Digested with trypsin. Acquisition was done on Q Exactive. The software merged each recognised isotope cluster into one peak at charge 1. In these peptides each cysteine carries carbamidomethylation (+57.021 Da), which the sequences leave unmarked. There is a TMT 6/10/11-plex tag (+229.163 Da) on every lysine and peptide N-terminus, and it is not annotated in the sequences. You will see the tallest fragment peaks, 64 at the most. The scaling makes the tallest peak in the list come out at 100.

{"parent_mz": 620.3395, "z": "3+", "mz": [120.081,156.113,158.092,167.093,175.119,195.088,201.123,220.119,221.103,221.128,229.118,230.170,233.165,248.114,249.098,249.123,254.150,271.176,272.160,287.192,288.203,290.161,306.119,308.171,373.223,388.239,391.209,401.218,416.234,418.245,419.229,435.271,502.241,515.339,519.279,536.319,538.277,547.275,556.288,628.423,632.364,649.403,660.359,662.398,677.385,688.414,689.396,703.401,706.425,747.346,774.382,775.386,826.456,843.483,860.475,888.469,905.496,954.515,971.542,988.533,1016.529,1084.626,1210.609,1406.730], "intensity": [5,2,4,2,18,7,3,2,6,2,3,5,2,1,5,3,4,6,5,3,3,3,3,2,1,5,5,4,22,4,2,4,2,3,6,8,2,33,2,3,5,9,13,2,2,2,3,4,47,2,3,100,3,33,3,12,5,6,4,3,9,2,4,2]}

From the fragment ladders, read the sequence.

Charge 3+ and m/z 620.3395 put the neutral mass of the precursor at 1857.997 Da.

In the y series, reading runs from the C-terminus and begins at water plus a proton (19.018):
y1 175.119: +156.101 = R
y2 288.203: +113.084 = L/I
y3 435.271: +147.068 = F
y4 536.319: +101.048 = T
y5 649.403: +113.084 = L/I
y6 706.425: +57.022 = G
y7 843.483: +137.058 = H
y8 971.542: +128.059 = Q
y9 1084.626: +113.084 = L/I
Final y -> MH+: 774.38 = a gap (residues unknown)

b-ion ladder, read starting at the N-terminus, from a single proton (1.007):
b1 287.192: +286.185 = G with the terminal +229.16
b2 416.234: +129.042 = E
b3 547.275: +131.041 = M
b4 660.359: +113.084 = L/I
b5 775.386: +115.027 = D
b6 888.469: +113.083 = L/I
b7 1016.529: +128.060 = Q
b9 1210.609: +194.080 = a gap consistent with G + H

Peptide matched to the spectrum: GEMLDLQHGLTFLR, computed mass 1857.997 Da. The ladders do not distinguish L from I.

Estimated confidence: secure
Peak labels:
775.39  b5
706.43  y6
547.28  b3
843.48  y7
416.23  b2
175.12  y1
660.36  b4
888.47  b6
1016.53  b7
649.40  y5
536.32  y4
195.09  int(HG)
954.52  y8-NH3
519.28  a3
271.18  y2-NH3
230.17  cleaved tag
388.24  a2
120.08  imm F
632.36  a4
272.16  int(GLT)
254.15  int(GLT-H2O)
971.54  y8
158.09  y1-NH3
435.27  y3
1210.61  b9
418.25  y3-NH3
860.48  a6
201.12  int(LD-CO)
229.12  int(LD)
287.19  b1
988.53  a7
249.12  int(TF)
689.40  y6-NH3
826.46  y7-NH3
288.20  y2
308.17  int(HGL)
221.13  int(TF-CO)
1084.63  y9
1406.73  b11-H2O
688.41  y6-H2O
167.09  int(HG-CO)
419.23  int(GLTF)